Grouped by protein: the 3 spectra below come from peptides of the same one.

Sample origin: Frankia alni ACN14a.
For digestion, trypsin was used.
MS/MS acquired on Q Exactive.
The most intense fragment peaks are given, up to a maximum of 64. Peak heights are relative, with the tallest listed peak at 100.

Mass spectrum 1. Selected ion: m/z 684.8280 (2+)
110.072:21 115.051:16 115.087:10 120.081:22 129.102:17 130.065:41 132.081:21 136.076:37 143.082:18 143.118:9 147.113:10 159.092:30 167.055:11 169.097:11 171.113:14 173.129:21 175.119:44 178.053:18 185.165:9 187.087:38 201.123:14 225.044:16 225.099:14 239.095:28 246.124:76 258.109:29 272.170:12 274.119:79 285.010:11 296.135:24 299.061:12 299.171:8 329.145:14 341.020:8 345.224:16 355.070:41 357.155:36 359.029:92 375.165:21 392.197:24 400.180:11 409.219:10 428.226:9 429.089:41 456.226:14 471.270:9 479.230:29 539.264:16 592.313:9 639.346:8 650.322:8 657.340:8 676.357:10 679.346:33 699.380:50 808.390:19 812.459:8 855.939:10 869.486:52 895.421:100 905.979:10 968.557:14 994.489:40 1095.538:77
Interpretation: SWTVSESLSGGMK (confidence 0.99)
Fragment annotation:
895.42	y9
274.12	b2
1095.54	y11
246.12	a2
994.49	y10
357.16	b3-H2O
679.35	y7
159.09	W immonium
479.23	y5
392.20	y4
375.17	b3
808.39	y8
129.10	y1-H2O
539.26	y11-H2O++
456.23	b4-H2O
147.11	y1
592.31	y6

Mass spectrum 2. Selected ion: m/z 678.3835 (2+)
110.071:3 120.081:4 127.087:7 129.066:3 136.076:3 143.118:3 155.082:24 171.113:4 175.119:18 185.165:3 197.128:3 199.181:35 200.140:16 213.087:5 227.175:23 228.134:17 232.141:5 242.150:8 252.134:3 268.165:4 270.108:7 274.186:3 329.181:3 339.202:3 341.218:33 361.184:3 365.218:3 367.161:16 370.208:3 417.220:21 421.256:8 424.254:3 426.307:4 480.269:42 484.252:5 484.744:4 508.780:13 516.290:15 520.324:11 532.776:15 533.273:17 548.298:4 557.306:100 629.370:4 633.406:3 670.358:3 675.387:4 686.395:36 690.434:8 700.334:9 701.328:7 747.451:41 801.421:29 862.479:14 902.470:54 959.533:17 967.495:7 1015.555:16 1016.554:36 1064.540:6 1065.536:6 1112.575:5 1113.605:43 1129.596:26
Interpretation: LLNLTDGLVGQGR (confidence 0.99)
Fragment annotation:
902.47	y9
686.40	y7
199.18	a2
341.22	b3
801.42	y8
1129.60	y11
227.18	b2
417.22	y4
175.12	y1
1015.56	y10
516.29	y5
232.14	y2
1112.58	y11-NH3
629.37	y6
329.18	internal NLT
Looks chimeric with: GAIPGPDGGLVFVR [z=2] - b2 129.07, b3 242.15, y2 274.19, b4 339.20, y3 421.26, y4 520.32, y5 633.41, y6 690.43, y7 747.45, y8 862.48, y9 959.53, y10 1016.55, y11 1113.61

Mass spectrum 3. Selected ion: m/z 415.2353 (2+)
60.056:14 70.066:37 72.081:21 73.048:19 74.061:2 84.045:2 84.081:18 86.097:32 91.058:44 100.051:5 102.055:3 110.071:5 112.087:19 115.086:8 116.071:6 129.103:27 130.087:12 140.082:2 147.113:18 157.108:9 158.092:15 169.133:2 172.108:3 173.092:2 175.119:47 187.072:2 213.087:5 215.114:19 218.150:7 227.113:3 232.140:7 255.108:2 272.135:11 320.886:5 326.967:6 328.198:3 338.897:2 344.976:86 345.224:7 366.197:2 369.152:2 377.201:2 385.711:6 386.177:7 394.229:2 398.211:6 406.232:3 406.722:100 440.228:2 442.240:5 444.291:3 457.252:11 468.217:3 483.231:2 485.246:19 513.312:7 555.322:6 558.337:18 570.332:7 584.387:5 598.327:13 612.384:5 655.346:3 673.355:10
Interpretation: RDNVIGR (confidence 0.99)
Fragment annotation:
406.72	precursor-NH3++
175.12	y1
86.10	L/I immonium
72.08	V immonium
485.25	b4
215.11	y2-NH3
112.09	R-NH3 immonium
558.34	y5
158.09	y1-NH3
598.33	b5
457.25	a4
272.14	b2
673.36	y6
157.11	y1-H2O
386.18	b3
570.33	a5
232.14	y2
345.22	y3
328.20	y3-NH3
406.23	precursor-H2O++
655.35	b6
468.22	b4-NH3
444.29	y4
255.11	b2-NH3
369.15	b3-NH3

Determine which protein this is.
ATPase (FRAAL2341, Q0RN99).

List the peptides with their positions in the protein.
SWTVSESLSGGMK (13-25), RDNVIGR (191-197), LLNLTDGLVGQGR (337-349).

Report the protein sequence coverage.
33 of 430 residues (8%).